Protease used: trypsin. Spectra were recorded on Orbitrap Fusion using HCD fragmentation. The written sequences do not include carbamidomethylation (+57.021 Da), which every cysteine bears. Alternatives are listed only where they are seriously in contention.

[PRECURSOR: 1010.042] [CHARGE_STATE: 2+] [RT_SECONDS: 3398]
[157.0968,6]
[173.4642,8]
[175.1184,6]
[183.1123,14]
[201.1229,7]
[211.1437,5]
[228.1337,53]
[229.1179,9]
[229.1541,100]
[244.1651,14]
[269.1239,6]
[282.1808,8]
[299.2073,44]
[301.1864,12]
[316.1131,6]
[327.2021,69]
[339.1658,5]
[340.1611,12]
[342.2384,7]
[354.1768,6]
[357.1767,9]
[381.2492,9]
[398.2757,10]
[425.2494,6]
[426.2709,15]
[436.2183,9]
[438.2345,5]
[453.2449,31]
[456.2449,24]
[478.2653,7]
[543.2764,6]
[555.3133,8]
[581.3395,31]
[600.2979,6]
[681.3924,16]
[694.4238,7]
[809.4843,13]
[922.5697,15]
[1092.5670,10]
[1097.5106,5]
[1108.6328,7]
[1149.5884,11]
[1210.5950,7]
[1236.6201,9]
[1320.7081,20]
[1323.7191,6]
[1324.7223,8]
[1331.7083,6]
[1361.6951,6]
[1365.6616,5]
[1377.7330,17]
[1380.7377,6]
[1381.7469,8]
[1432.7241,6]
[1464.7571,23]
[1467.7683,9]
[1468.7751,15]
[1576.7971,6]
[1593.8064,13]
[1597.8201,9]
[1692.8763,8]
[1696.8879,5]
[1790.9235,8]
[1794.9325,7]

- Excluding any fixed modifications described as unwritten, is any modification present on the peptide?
  No modification to report.

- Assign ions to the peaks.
  - y2+, 229.15
- y3+, 342.24
- y7+, 681.39
- y8+, 809.48
- y9+, 922.57
- y11+, 1108.63
- y13+, 1320.71
- y14+, 1377.73
- y15+, 1464.76
- y16+, 1593.81
- y17+, 1692.88
- b2+, 157.10
- b3+, 228.13
- b4+, 327.20
- b5+, 426.27
- b6+, 555.31
- b12+, 1097.51
- b13+, 1210.60
- b19+, 1790.92
- y2-H2O+, 211.14
- a4+, 299.21
- a5+, 398.28
- internal VE-CO, 201.12
- internal VE, 229.12
- internal PGN, 269.12
- internal ALP, 282.18
- internal PGNA, 340.16
- internal PGNAL, 453.24

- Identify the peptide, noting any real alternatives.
  1. VGAVVESGPDADIKPGNALPL, probability 0.99

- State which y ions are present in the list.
  y2, y3, y7, y8, y9, y11, y13, y14, y15, y16 and y17.

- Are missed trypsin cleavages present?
  No.

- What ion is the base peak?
  m/z 229.1541 is y2+: the last 2 residues (PL), charge 1+.

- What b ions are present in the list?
  b2, b3, b4, b5, b6, b12, b13 and b19.